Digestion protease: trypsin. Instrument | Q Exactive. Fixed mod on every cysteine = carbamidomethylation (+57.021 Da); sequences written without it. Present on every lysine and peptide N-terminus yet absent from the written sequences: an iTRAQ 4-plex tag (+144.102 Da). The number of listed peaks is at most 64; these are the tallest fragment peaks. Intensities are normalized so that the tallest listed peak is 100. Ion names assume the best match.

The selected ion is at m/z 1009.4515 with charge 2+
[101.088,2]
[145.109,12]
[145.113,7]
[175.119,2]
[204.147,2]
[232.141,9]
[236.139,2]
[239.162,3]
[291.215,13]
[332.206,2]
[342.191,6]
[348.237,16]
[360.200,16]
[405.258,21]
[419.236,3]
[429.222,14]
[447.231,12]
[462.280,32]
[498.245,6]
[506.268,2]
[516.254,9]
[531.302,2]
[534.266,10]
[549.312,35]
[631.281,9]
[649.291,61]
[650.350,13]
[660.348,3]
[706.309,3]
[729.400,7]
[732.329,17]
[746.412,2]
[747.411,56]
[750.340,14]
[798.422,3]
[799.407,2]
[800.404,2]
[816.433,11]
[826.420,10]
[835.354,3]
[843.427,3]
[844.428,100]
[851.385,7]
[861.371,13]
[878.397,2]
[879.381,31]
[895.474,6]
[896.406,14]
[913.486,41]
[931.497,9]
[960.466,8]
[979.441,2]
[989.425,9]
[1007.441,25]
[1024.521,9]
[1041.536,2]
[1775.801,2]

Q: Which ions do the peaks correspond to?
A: 291.22 [y1] | 348.24 [y2] | 405.26 [y3] | 462.28 [y4] | 549.31 [y5] | 747.41 [y7] | 232.14 [b1] | 360.20 [b2] | 447.23 [b3] | 534.27 [b4] | 649.29 [b5] | 750.34 [b6] | 879.38 [b7] | 1007.44 [b8] | 531.30 [y5-H2O] | 729.40 [y7-H2O] | 816.43 [y8-H3PO4] | 896.41 [y8-H2O] | 913.49 [y9-H3PO4] | 1041.54 [y10-H3PO4] | 342.19 [b2-H2O] | 429.22 [b3-H2O] | 516.25 [b4-H2O] | 631.28 [b5-H2O] | 732.33 [b6-H2O] | 861.37 [b7-H2O] | 989.43 [b8-H2O] | 204.15 [a1] | 332.21 [a2] | 419.24 [a3] | 506.27 [a4] | 851.39 [a7] | 979.44 [a8] | 960.47 [p-H3PO4++] | 145.11 [cleaved tag]

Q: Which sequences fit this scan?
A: SQSSDTEQPS(ph)PTSGGGK
ID confidence: 0.99
Alternatives: none

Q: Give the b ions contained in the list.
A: b1, b2, b3, b4, b5, b6, b7 and b8.

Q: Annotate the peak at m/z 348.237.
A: mz=348.237; ion=y2; description=the last 2 residues (GK), charge 1+

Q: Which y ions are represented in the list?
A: y1, y2, y3, y4, y5 and y7.